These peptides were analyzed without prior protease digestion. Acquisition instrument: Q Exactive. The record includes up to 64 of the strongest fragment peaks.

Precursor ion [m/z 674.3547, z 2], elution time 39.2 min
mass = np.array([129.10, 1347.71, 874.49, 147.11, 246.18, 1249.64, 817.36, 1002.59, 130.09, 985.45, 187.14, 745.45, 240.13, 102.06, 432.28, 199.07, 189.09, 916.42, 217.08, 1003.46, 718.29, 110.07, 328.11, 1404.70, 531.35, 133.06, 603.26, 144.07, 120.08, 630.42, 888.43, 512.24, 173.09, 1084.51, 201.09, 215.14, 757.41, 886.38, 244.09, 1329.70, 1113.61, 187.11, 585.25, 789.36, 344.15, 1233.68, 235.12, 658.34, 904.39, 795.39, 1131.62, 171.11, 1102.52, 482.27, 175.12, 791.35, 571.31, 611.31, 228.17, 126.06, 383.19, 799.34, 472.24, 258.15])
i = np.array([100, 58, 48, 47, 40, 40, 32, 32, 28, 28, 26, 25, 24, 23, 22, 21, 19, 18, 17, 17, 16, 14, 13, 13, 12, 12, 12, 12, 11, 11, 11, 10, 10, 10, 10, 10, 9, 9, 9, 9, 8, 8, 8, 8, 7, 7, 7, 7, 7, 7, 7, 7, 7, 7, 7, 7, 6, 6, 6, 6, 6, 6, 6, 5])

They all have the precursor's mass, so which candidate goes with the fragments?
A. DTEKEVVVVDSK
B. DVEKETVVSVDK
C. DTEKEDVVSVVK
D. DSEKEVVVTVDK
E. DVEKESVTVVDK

Select C (DTEKEDVVSVVK). A count of matched b and y ions gives 7 for A, 3 for B, 16 for C, 1 for D and 4 for E.

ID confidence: 99%
Matched peaks: 102.06 (imm(E)), 129.10 (y1-18), 130.09 (y1-17), 147.11 (y1), 187.11 (VS internal), 189.09 (a2), 199.07 (b2-18), 217.08 (b2), 228.17 (y2-18), 240.13 (EK-18 internal), 246.18 (y2), 258.15 (EK internal), 328.11 (b3-18), 344.15 (EDV internal), 432.28 (y4), 472.24 (KEDV internal), 531.35 (y5), 585.25 (b5-18), 603.26 (b5), 630.42 (y6), 718.29 (b6), 745.45 (y7), 789.36 (a7), 799.34 (b7-18), 817.36 (b7), 874.49 (y8), 916.42 (b8), 985.45 (b9-18), 1002.59 (y9), 1003.46 (b9), 1084.51 (b10-18), 1102.52 (b10), 1113.61 (y10-18), 1131.62 (y10), 1347.71 (precursor)